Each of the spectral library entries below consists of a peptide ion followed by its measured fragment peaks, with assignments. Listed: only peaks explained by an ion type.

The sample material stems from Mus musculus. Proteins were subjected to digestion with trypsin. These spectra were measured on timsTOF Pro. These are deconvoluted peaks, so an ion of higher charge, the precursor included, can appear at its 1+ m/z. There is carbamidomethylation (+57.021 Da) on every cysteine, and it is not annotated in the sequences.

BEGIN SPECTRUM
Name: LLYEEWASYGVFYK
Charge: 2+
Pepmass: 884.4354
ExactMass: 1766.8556
       m/e       RA %        ion
   227.180       19.9         b2
   390.235       44.5         b3
   457.251       49.0         y3
   535.243       16.7  int. LYEE
   613.333       76.5         y5
   680.822       15.7 y11-18(2+)
   771.349       39.9    y12(2+)
   776.398       31.8         y6
   863.438       50.1         y7
   934.468      100.0         y8
  1120.558       39.9         y9
  1155.544       13.9         b9
  1378.624       15.1        y11
END SPECTRUM
Confidence: confident, 99%

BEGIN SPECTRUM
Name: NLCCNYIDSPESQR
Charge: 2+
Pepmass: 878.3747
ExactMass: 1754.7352
       m/e       RA %        ion
   371.136        5.9      b3-17
   388.160       30.5         b3
   390.205       11.9         y3
   435.109        5.0   int. CCN
   520.201        5.6         a4
   548.191       10.4         b4
   598.174       15.8  int. CCNY
   599.271        3.8      y5-17
   616.301       91.0         y5
   645.207        7.4      b5-17
   662.232        6.0         b5
   703.332       66.9         y6
   797.305        9.3         a6
   808.274       10.7      b6-17
   818.361      100.0         y7
   825.299       33.9         b6
   921.346        5.5      b7-17
   931.444       77.3         y8
   938.384        9.6         b7
  1053.413        6.8         b8
  1094.509       28.7         y9
  1140.427        5.4         b9
  1208.552       17.2        y10
  1368.578       21.7        y11
  1511.589       18.3     y12-17
  1528.612       58.6        y12
  1624.685        7.5     y13-17
END SPECTRUM
Confidence: confident, 99%

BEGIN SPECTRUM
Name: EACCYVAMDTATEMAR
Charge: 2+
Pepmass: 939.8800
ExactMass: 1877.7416
       m/e       RA %        ion
   343.107        7.8      b3-18
   361.113       10.7         b3
   506.245        5.0         y4
   607.285       15.6         y5
   666.194        7.8      b5-18
   678.321        7.0         y6
   684.213       16.3         b5
   755.289        7.1         a6
   765.268       15.4      b6-18
   779.371       24.0         y7
   783.281       22.4         b6
   836.306       11.3      b7-18
   839.842       10.0    y14(2+)
   854.327        8.2         b7
   894.394       71.3         y8
   930.875        5.2 precursor-18(2+)
  1025.439       43.7         y9
  1079.455        7.3     y10-17
  1096.479      100.0        y10
  1195.530       23.9        y11
  1358.619       10.1        y12
  1518.615        4.9        y13
  1878.753       39.0  precursor
END SPECTRUM
Confidence: confident, 99%